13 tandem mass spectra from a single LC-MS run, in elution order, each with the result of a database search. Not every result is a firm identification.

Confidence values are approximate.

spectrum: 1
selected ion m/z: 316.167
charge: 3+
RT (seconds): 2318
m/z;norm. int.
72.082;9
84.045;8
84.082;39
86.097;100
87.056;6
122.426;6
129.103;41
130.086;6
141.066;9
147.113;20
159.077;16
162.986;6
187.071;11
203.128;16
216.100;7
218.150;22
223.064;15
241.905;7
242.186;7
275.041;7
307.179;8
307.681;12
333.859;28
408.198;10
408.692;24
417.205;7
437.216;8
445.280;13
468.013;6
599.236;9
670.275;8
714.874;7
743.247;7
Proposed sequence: not identified

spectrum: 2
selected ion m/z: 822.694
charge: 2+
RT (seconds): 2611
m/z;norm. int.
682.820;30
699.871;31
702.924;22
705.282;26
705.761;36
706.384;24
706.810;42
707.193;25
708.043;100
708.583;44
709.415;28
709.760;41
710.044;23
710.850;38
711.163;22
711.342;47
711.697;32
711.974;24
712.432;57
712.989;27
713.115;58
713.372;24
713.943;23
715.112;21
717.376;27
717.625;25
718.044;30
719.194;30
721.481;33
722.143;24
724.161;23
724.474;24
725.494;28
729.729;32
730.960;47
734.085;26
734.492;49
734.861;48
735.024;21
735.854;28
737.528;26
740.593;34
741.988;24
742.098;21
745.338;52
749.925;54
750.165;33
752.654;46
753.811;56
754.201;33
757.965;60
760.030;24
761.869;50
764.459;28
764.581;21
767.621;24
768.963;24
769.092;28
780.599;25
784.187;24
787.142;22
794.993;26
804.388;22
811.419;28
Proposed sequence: unassigned

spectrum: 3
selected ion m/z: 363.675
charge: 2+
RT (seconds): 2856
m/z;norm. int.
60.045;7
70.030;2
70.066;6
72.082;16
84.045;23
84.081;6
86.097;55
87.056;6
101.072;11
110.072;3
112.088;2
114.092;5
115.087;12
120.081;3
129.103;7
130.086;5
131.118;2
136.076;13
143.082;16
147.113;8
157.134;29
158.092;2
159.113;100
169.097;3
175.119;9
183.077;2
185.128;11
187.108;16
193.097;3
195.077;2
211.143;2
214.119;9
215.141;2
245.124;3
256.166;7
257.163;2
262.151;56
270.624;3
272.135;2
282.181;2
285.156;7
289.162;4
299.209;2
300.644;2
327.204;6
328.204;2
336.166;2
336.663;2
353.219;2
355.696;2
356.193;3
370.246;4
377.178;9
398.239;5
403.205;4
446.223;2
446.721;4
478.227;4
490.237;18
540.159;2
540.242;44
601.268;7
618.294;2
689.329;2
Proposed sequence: not identified

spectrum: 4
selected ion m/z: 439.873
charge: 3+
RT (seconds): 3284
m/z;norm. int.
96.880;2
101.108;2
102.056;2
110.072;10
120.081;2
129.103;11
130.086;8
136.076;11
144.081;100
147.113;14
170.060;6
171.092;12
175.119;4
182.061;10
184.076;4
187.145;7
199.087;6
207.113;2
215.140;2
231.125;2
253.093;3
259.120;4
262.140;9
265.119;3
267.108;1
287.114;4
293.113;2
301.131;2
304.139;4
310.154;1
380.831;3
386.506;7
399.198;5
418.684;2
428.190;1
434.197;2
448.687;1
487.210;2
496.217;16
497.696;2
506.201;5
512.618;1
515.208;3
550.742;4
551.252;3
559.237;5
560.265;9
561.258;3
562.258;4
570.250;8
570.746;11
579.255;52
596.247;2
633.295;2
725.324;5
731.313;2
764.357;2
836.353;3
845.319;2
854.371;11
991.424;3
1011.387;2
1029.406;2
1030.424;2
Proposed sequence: unassigned

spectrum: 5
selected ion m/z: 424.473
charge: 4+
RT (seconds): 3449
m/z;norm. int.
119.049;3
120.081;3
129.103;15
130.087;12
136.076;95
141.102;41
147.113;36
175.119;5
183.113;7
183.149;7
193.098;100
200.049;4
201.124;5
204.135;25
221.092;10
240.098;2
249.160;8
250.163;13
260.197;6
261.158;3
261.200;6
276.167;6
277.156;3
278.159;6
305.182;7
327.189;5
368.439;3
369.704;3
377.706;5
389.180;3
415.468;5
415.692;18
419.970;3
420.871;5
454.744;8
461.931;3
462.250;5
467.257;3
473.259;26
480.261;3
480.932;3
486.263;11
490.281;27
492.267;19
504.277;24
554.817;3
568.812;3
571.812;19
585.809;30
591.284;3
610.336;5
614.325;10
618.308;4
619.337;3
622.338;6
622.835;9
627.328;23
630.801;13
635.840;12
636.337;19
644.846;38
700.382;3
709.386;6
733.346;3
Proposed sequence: unidentified

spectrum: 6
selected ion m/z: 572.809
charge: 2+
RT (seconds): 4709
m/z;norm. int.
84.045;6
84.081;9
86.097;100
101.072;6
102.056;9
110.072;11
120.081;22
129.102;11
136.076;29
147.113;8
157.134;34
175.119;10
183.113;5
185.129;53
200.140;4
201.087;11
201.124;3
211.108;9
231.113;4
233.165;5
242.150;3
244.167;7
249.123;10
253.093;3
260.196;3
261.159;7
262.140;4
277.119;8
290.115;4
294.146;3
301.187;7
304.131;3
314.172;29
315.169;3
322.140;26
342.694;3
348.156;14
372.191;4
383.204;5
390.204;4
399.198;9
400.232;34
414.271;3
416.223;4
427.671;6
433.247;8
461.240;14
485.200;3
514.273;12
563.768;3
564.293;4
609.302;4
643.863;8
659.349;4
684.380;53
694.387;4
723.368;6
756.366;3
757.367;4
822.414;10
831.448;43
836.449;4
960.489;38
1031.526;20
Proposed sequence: unknown

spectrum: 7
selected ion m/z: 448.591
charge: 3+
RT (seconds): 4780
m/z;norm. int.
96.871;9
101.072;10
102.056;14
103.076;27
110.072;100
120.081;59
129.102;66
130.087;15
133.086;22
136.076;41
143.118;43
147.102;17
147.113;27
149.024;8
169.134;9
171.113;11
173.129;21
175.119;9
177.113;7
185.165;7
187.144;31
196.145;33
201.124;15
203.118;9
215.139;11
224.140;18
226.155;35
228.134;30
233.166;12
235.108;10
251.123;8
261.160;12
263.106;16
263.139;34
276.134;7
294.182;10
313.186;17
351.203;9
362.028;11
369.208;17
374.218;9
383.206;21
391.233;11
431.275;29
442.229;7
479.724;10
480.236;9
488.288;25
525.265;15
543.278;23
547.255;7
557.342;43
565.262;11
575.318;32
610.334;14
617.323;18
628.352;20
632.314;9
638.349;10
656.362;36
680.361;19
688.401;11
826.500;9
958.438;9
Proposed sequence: TVINDLLHYKK, probability 35%
Peak identities: 110.07 H immonium, 129.10 y1-H2O, 130.09 y1-NH3, 136.08 Y immonium, 147.11 y1, 173.13 a2, 201.12 b2, 442.23 internal VIND, 525.27 b5-H2O, 543.28 b5, 638.35 b6-H2O, 656.36 b6

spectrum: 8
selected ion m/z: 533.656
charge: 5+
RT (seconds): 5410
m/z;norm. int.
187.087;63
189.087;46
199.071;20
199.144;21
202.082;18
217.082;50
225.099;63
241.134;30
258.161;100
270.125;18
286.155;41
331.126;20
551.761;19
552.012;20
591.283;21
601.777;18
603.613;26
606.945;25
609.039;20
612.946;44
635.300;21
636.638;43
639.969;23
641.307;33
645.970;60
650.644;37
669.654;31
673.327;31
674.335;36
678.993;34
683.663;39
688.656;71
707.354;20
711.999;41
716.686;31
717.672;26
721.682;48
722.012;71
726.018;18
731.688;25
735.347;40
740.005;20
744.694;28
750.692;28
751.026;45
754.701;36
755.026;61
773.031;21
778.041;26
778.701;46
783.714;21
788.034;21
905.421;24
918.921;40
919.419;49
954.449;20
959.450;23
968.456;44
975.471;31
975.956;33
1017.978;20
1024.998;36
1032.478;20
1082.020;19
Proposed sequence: no reliable match

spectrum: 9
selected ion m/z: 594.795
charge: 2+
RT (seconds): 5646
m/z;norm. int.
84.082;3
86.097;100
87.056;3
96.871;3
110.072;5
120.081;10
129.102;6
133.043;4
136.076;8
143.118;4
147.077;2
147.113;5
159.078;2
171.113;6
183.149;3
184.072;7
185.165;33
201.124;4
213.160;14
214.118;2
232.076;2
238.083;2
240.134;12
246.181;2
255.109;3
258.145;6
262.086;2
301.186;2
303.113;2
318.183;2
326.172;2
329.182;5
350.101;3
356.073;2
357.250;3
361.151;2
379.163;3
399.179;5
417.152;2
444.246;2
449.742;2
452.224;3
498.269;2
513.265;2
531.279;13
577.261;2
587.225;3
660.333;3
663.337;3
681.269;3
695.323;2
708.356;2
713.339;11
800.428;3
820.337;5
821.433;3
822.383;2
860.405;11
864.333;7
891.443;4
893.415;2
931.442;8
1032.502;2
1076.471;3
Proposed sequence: no confident match

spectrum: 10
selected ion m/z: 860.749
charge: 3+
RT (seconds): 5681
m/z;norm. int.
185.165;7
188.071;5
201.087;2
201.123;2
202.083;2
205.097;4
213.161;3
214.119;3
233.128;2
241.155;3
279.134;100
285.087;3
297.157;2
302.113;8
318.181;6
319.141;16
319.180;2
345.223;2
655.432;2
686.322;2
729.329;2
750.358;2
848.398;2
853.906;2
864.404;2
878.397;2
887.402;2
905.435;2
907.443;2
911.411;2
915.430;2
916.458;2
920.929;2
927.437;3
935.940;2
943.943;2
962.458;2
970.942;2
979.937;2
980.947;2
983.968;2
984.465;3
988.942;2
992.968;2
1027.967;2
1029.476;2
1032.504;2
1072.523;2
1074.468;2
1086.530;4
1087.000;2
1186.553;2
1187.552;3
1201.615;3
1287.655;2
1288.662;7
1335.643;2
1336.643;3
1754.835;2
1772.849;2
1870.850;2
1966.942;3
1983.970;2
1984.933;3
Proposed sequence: unassigned

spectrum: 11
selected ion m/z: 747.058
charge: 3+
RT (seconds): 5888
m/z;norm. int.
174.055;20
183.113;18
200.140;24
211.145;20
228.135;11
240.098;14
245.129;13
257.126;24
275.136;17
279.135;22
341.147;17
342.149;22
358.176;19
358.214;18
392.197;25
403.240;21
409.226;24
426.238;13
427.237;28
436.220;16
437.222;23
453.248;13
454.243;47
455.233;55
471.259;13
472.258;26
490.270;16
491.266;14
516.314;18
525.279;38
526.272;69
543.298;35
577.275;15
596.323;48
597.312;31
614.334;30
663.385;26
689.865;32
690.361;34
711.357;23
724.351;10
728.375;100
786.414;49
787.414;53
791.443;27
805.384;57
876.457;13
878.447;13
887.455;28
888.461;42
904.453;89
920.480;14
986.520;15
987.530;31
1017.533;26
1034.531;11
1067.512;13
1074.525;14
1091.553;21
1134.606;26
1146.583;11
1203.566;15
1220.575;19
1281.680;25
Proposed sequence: none found

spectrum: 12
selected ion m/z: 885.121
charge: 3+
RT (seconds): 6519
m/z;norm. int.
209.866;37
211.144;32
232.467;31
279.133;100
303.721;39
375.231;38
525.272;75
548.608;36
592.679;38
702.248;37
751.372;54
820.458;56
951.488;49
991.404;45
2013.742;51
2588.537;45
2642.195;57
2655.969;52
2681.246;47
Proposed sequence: unassigned

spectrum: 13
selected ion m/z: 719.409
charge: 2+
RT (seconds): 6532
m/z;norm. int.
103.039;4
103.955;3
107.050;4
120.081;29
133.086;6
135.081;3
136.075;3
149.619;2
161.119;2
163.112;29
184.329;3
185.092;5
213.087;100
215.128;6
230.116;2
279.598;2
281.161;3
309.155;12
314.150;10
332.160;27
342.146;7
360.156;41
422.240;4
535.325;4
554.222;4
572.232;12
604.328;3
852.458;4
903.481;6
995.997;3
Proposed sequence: NPPLLTNEDIIAK, probability 30%
Peak identities: 281.16 a3, 309.16 b3, 422.24 b4, 535.33 b5, 903.48 y8

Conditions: Sample origin: Saccharomyces cerevisiae. The study asks how nucleocytoplasmic shuttling of the yeast mRNA decay factor Xrn1, imported by the karyopherin Kap120 through two nuclear localization sequences, controls mRNA synthesis and decay. Proteomics runs profile the interactome of FLAG-tagged Xrn1 purified from yeast. Conditions of this sample: treatment: anti-FLAG pull-down (bait Xrn1-FLAG); extract: SDS-PAGE in-gel tryptic digest. The peptides come from proteins digested with trypsin. Spectra from Q Exactive, fragmentation method HCD.